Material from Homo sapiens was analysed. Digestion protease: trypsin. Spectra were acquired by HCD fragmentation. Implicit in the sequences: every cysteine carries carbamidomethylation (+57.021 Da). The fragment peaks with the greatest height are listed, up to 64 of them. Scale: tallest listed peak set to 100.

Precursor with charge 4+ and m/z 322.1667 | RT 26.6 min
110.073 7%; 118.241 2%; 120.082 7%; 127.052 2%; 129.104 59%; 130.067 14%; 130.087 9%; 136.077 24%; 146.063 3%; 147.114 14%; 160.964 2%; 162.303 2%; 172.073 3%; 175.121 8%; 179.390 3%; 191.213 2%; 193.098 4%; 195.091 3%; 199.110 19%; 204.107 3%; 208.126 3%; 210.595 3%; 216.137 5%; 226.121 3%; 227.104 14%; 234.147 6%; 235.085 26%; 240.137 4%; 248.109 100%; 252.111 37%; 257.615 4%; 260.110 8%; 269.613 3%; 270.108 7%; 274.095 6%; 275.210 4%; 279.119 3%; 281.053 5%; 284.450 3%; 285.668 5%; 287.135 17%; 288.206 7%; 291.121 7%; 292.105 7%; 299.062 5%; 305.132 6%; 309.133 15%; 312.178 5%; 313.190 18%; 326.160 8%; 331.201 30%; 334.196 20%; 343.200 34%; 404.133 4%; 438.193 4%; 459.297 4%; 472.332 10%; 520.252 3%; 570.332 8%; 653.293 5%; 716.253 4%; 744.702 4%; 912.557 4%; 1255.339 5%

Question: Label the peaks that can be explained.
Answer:
m/z 147.114: y1
m/z 234.147: y2
m/z 331.201: y3
m/z 459.297: y4
m/z 343.200: y6^2
m/z 252.111: b2
m/z 438.193: b3
m/z 129.104: y1-H2O
m/z 130.087: y1-NH3
m/z 216.137: y2-H2O
m/z 313.190: y3-H2O
m/z 570.332: y5-H2O
m/z 285.668: y5-H2O^2
m/z 334.196: y6-H2O^2
m/z 235.085: b2-NH3
m/z 210.595: b3-H2O^2
m/z 110.073: H immonium
m/z 136.077: Y immonium

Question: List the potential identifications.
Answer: NHWYPEKPSK
Assignment confidence: 99%
Close rivals: -

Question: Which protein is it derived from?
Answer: Protein BTG3 (BTG3, Q14201), residues 44 to 53.

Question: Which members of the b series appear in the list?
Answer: b2 and b3.